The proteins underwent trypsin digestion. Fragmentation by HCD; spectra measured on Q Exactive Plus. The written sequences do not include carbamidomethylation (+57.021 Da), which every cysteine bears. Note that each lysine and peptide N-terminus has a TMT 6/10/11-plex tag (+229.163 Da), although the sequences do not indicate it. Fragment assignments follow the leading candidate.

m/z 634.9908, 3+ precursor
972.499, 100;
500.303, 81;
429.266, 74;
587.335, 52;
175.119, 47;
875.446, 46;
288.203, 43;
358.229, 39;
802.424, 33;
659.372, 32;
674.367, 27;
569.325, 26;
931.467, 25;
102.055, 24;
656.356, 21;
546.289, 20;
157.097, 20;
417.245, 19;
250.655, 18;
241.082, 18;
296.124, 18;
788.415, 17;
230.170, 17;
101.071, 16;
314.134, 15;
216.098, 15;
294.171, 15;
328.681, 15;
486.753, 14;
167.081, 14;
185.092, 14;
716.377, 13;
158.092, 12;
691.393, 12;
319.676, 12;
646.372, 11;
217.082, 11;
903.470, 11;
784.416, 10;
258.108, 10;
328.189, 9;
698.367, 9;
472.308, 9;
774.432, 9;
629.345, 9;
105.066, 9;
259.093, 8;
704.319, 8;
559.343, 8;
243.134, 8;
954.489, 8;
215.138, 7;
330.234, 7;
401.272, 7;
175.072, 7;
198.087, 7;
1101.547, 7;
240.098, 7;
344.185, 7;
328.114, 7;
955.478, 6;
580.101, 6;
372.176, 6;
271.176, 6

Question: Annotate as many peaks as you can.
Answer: 972.50 [y8] | 500.30 [b3] | 429.27 [b2] | 587.34 [b4] | 175.12 [y1] | 875.45 [y7] | 288.20 [y2] | 358.23 [b1] | 802.42 [b6] | 659.37 [y5] | 674.37 [b5] | 569.33 [b4-18] | 931.47 [b7] | 102.06 [Imm-E] | 656.36 [b5-18] | 546.29 [y4] | 157.10 [int(PS-28)] | 417.25 [y3] | 241.08 [int(EE-18)] | 296.12 [int(EPS-18)] | 788.42 [y6] | 230.17 [intact tag] | 101.07 [Imm-Q] | 314.13 [int(EPS)] | 216.10 [int(SQ)] | 486.75 [y8(2+)] | 167.08 [int(PS-18)] | 185.09 [int(PS)] | 158.09 [y1-17] | 646.37 [a5] | 217.08 [int(SE)] | 903.47 [a7] | 784.42 [b6-18] | 258.11 [int(QE)] | 472.31 [a3] | 774.43 [a6] | 259.09 [int(EE)] | 559.34 [a4] | 243.13 [int(EL)] | 954.49 [y8-18] | 215.14 [int(EL-28)] | 330.23 [a1] | 401.27 [a2] | 175.07 [int(SS)] | 198.09 [int(SQ-18)] | 1101.55 [y9] | 240.10 [int(QE-18)] | 955.48 [y8-17] | 372.18 [int(ELE)] | 271.18 [y2-17]

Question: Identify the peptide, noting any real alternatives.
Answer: QAASSQEPSELEELR [confident, 99%]

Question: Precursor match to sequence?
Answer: Since the calculated m/z is 634.9917, the error works out to -1.5 ppm.

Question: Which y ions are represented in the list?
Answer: y1, y2, y3, y4, y5, y6, y7, y8 and y9.